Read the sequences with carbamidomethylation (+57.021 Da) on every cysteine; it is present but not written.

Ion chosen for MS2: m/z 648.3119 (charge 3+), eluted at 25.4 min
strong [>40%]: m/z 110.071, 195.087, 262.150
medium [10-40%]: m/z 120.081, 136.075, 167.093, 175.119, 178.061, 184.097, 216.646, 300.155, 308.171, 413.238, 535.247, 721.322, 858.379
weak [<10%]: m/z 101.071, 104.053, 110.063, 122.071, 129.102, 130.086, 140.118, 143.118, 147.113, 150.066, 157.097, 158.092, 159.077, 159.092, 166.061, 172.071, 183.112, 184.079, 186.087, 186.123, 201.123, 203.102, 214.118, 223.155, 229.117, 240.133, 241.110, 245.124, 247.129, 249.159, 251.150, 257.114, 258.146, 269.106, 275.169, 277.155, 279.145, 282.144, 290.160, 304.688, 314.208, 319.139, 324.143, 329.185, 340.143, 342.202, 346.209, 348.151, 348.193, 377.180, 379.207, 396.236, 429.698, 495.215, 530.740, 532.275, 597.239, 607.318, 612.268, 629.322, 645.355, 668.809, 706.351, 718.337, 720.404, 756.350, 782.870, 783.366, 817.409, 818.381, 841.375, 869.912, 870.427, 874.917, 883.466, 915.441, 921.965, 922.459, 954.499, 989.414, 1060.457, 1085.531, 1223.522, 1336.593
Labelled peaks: 175.119 y1 +R; 262.150 y2 +S; 377.180 y3 +D; 535.247 y5 +GT; 721.322 y6 +W; 858.379 y7 +H; 429.698 y7^2; 989.414 y8 +M; 495.215 y8^2; 1060.457 y9 +A; 530.740 y9^2; 1223.522 y10 +Y; 612.268 y10^2; 1336.593 y11 +I; 668.809 y11^2; 782.870 y12^2 +K[+100.0160]; 818.381 y13^2 +A; 874.917 y14^2 +L; 195.087 b2 +GH; 308.171 b3 +L; 379.207 b4 +A; 607.318 b5 +K[+100.0160]; 720.404 b6 +I; 883.466 b7 +Y; 954.499 b8 +A; 1085.531 b9 +M; 158.092 y1-NH3; 245.124 y2-NH3; 290.160 b3-H2O; 167.093 a2; 159.077 internal GT; 223.155 internal HL-CO; 241.110 internal MH-CO; 249.159 internal IY-CO; 251.150 internal HL; 269.106 internal MH; 277.155 internal IY; 300.155 internal AK[+100.0160]; 314.208 internal K[+100.0160]I-CO; 324.143 internal HW; 340.143 internal AMH; 342.202 internal K[+100.0160]I; 348.193 internal IYA; 413.238 internal LAK[+100.0160]; 104.053 immonium M; 110.071 immonium H; 136.075 immonium Y; 159.092 immonium W; 783.366 y12^2 isotope
ID: GHLAK[+100.0160]IYAMHWGTDSR, 99%
Modified residues: succinylation on K5
Chemical formula: C86H127N25O25S
Monoisotopic mass: 1941.9156 Da
Error: -0.9 ppm
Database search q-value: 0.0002
Precursor neutral mass: 1941.914 Da

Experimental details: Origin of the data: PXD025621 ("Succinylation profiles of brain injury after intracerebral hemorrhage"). The analysed material came from Mus musculus. Conditions of this sample: strain: C57BL/6; material: brain tissue; treatment: sham (saline injection); time: 3 days after surgery; extract: succinyllysine-enriched peptides. The proteins were cleaved with trypsin. Acquisition details: instrument Q Exactive HF, fragmentation HCD.